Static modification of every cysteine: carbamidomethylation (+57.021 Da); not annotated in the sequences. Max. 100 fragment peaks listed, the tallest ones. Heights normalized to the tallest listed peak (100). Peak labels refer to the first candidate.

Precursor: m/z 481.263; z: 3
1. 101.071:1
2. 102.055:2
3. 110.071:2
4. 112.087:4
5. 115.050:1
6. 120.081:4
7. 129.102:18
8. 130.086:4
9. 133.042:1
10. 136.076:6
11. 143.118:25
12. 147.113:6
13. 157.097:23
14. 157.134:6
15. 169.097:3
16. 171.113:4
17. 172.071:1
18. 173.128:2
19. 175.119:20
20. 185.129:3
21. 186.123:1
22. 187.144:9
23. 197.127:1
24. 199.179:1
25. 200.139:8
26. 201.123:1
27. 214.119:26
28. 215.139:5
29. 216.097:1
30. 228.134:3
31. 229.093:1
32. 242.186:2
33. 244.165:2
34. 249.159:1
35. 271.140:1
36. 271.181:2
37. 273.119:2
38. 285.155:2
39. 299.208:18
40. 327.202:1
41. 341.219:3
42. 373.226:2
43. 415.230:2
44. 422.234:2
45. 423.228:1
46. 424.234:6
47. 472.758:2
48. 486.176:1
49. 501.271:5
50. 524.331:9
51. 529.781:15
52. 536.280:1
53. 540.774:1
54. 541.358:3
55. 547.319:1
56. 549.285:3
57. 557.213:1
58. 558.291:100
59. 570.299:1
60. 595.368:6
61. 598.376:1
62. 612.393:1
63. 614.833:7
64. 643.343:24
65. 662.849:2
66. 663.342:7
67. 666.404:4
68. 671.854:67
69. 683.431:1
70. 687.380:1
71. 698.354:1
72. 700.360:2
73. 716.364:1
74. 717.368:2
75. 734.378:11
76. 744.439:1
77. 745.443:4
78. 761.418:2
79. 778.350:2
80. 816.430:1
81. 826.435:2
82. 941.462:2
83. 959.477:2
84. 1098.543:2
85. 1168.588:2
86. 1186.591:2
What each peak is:
y1 175.12
y4 541.36
y4(2+) 271.18
y5 612.39
y6 683.43
y7(2+) 422.23
y8(2+) 472.76
y9(2+) 501.27
y10(2+) 529.78
y11(2+) 558.29
y12(2+) 614.83
y13(2+) 643.34
y14(2+) 671.85
b2 157.10
b3 214.12
b4 327.20
y4-NH3 524.33
y5-NH3 595.37
y6-NH3 666.40
y7-NH3 826.44
y11-NH3 1098.54
y11-H2O(2+) 549.29
y14-H2O(2+) 662.85
y14-NH3(2+) 663.34
a2 129.10
a3 186.12
a4 299.21
GG internal 115.05
GI-CO internal 143.12
AP internal 169.10
GI internal 171.11
GGG internal 172.07
GGT internal 216.10
GGI internal 228.13
GGGT internal 273.12
GGIG internal 285.16
imm. R-NH3 112.09
imm. C(cam) 133.04
Candidate peptides: {"VGGIGGGTCAAPLRR": 0.99}
Modifications: only the fixed ones
Molecular formula: C59H104N22O18S
Explained intensity: 77%
Backbone bonds with an ion: 12 of 14
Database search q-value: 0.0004
Source protein: Succinyl-diaminopimelate desuccinylase (COPRO5265_0246, B5Y767)
Position in protein: 350-364
Organism: Coprothermobacter proteolyticus
Observed mass: 1440.767 Da

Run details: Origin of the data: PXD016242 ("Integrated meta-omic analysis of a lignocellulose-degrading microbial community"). Conditions of this sample: organism: SEM1b microbial consortium (Ruminiclostridium thermocellum, Coprothermobacter proteolyticus, Methanothermobacter thermautotrophicus and others); material: cells from culture; medium: spruce cellulose medium; time: 38 h. Cleavage enzyme: trypsin. Tandem mass spectra were obtained on Q Exactive by means of HCD fragmentation.